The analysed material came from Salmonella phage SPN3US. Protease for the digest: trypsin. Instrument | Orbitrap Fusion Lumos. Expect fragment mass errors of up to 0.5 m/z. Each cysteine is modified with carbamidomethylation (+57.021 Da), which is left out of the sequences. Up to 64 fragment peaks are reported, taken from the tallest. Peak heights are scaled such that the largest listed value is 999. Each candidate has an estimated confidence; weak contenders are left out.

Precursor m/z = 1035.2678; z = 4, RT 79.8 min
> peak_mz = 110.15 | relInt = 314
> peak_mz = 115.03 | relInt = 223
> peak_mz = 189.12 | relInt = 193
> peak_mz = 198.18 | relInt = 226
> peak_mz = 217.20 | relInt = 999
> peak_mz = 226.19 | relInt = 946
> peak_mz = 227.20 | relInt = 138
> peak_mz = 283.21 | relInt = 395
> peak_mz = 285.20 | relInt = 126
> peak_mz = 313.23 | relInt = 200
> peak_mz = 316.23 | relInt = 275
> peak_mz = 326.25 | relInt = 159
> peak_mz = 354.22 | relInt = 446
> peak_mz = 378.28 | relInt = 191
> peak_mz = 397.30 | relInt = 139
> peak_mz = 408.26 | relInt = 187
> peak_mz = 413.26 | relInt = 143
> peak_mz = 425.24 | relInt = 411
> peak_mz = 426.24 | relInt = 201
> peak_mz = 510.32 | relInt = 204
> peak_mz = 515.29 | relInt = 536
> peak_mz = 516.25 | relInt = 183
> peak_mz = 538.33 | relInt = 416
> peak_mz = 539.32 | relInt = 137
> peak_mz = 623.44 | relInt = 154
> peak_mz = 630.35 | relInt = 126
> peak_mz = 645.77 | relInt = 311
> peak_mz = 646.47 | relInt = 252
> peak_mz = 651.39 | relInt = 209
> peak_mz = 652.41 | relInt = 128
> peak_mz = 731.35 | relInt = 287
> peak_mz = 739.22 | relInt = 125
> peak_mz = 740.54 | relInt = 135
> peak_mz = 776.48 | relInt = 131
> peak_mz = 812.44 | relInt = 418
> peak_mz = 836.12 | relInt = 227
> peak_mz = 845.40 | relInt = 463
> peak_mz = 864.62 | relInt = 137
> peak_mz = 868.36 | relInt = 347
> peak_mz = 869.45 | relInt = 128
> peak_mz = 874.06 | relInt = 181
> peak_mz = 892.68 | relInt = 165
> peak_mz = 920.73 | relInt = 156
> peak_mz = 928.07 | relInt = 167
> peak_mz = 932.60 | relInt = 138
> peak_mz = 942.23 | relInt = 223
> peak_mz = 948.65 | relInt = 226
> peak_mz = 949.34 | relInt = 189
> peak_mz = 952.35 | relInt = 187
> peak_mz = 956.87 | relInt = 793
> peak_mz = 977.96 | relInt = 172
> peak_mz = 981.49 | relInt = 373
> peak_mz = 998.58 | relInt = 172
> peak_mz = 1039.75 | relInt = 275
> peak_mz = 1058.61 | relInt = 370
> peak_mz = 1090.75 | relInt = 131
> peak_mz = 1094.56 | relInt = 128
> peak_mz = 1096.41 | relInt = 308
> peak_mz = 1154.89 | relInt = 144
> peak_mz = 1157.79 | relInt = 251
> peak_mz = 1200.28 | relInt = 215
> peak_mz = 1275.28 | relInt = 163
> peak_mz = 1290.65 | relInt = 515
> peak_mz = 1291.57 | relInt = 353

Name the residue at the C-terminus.
Lysine, written K.

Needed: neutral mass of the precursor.
With 1.00728 as the proton mass, (m/z − 1.00728) × 4 = 4137.042 Da.

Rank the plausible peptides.
#1 TDVPQGAAILGAISGAHHVHQMAEHYGVPVILHTDHCAK (confidence 99%)

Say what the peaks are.
378.28	y3+
515.29	y4+
630.35	y5+
731.35	y6+
868.36	y7+
981.49	y8+
1094.56	y9+
1290.65	y11+
874.06	y15++
977.96	y26+++
1058.61	y29+++
1200.28	y34+++
1275.28	y36+++
217.20	b2+
316.23	b3+
413.26	b4+
651.39	b7-H2O+
189.12	a2+
110.15	immonium H
516.25	y4+ 13C
869.45	y7+ 13C
1291.57	y11+ 13C

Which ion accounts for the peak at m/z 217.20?
m/z: 217.20 | Ion: b2+ | Description: the first 2 residues (TD), charge 1+

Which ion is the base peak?
The identity of the m/z 217.20 peak is b2+: the first 2 residues (TD), charge 1+.